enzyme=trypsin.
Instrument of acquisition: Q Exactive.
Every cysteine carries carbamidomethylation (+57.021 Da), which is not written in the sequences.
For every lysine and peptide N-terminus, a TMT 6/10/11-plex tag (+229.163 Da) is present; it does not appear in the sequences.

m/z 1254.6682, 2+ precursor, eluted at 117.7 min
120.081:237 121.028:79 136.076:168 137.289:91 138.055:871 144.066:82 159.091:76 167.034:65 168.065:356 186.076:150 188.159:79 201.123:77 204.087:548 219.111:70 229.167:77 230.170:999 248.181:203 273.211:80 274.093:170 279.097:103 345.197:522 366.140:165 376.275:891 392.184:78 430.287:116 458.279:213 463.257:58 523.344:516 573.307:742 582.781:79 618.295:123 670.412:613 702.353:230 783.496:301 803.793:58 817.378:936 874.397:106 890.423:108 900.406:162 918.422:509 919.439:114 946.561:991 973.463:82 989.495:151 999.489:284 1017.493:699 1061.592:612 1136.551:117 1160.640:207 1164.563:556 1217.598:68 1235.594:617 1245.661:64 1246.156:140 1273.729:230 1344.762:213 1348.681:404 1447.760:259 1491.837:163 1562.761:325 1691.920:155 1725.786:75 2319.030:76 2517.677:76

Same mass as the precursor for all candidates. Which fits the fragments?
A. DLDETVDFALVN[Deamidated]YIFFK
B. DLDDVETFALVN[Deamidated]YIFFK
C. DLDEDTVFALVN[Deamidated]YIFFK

C fits best.

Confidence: confident
Ions assigned: 230.170 [intact tag], 946.561 [y5], 817.378 [b5], 376.275 [y1], 573.307 [b3], 1017.493 [b7], 1235.594 [b9], 670.412 [y3], 1061.592 [y6], 1164.563 [b8], 345.197 [b1], 523.344 [y2], 918.422 [b6], 1348.681 [b10], 1562.761 [b12], 783.496 [y4], 999.489 [b7-18], 1447.760 [b11], 120.081 [immonium F], 702.353 [b4], 1273.729 [y8], 1344.762 [y9], 458.279 [b2], 1160.640 [y7], 136.076 [immonium Y], 1491.837 [y10], 900.406 [b6-18], 989.495 [a7], 1246.156 [parent-17^2], 430.287 [a2], 890.423 [a6], 279.097 [int N[Deamidated]Y], 392.184 [int N[Deamidated]YI], 201.123 [int TV], 219.111 [int FA], 1217.598 [b9-18], 1245.661 [parent-18^2]